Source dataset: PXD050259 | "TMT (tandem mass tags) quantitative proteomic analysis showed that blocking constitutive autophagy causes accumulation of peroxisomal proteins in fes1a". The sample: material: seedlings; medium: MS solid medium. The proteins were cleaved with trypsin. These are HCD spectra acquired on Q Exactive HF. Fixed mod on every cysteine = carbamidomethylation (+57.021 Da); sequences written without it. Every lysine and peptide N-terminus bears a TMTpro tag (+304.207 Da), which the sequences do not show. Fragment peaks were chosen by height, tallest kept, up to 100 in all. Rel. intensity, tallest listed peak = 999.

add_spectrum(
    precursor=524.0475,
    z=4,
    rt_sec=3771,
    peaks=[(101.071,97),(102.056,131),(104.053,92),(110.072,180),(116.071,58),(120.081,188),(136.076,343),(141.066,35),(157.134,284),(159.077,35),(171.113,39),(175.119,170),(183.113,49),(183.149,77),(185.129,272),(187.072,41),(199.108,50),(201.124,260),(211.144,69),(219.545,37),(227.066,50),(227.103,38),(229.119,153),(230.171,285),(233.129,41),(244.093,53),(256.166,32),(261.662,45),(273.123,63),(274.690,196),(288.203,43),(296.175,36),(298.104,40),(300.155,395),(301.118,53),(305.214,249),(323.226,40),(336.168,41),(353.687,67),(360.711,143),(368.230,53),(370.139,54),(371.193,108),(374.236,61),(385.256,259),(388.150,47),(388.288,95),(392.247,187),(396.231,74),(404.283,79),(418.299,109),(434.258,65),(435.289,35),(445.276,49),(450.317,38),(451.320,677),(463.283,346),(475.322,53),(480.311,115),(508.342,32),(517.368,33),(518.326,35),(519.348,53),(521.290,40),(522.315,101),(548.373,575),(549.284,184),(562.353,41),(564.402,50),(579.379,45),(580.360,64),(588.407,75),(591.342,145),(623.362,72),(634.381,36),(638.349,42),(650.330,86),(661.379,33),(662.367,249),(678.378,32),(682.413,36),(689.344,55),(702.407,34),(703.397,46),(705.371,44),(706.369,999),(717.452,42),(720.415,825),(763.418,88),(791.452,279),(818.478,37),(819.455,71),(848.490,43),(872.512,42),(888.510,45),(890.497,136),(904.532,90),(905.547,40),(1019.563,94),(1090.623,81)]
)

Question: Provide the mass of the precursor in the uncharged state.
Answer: The neutral mass is 2092.161 Da, from (m/z − 1.00728) × 4.

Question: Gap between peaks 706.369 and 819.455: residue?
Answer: The residue mass of leucine or isoleucine (L/I) is 113.084, which matches the gap of 113.086.

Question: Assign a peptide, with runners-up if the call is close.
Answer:
1. SAQDIALADLAPTHPIR [0.99]

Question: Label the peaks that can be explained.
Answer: 175.119 [y1+]; 288.203 [y2+]; 385.256 [y3+]; 522.315 [y4+]; 261.662 [y4++]; 623.362 [y5+]; 720.415 [y6+]; 360.711 [y6++]; 791.452 [y7+]; 396.231 [y7++]; 904.532 [y8+]; 1019.563 [y9+]; 392.247 [b1+]; 463.283 [b2+]; 591.342 [b3+]; 706.369 [b4+]; 819.455 [b5+]; 890.497 [b6+]; 368.230 [y3-NH3+]; 702.407 [y6-H2O+]; 445.276 [b2-H2O+]; 689.344 [b4-NH3+]; 435.289 [a2+]; 678.378 [a4+]; 256.166 [internal ALA]; 300.155 [internal DIA]; 336.168 [internal PTH]; 371.193 [internal ALAD]; 101.071 [imm. Q]; 110.072 [imm. H]; 305.214 [intact tag]

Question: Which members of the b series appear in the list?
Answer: b1, b2, b3, b4, b5 and b6.

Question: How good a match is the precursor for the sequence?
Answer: Since the calculated m/z is 524.0473, the error works out to +0.4 ppm.

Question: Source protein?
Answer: 14-3-3-like protein GF14 nu (GRF7, Q96300), residues 157 to 173 (not unique: other genes encoding it, 1).

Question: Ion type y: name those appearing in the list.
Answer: y1, y2, y3, y4, y5, y6, y7, y8 and y9.